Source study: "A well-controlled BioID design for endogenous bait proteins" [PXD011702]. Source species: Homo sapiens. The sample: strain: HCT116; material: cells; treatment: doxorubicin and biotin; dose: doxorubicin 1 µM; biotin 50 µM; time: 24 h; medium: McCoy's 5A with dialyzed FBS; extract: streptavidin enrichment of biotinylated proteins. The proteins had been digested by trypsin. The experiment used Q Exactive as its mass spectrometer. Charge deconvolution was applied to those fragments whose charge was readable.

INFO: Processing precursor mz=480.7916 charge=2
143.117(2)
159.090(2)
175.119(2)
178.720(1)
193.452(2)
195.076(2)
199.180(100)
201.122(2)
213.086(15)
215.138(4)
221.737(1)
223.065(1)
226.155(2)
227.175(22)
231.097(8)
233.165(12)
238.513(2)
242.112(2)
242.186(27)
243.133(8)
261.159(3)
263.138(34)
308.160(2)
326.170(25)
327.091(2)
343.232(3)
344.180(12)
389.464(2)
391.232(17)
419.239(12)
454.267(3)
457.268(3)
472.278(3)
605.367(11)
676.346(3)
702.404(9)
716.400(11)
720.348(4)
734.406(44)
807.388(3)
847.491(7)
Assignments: y2 +PF = 263.138; y3 +K = 391.232; y5 +TL = 605.367; y6 +E = 734.406; y7 +I = 847.491; b2 +LI = 227.175; b4 +ET = 457.268; y6-H2O = 716.400; a2 = 199.180; p-NH3^2 = 472.278; int(ET-H2O) = 213.086; int(TL) = 215.138; int(KP) = 226.155; int(ET) = 231.097; int(LK) = 242.186; int(IE) = 243.133; int(IET-H2O) = 326.170; int(TLK) = 343.232; int(IET) = 344.180
Ranked matches:
1. LIETLKPF [99%]
Modified residues: none | Monoisotopic mass: 959.5692 Da | Share of listed intensity explained: 83% | From protein: Poly(A) polymerase alpha (PAPOLA, P51003) | Position in protein: 42-49 | Protein's organism: Homo sapiens | Measured neutral mass: 959.569 Da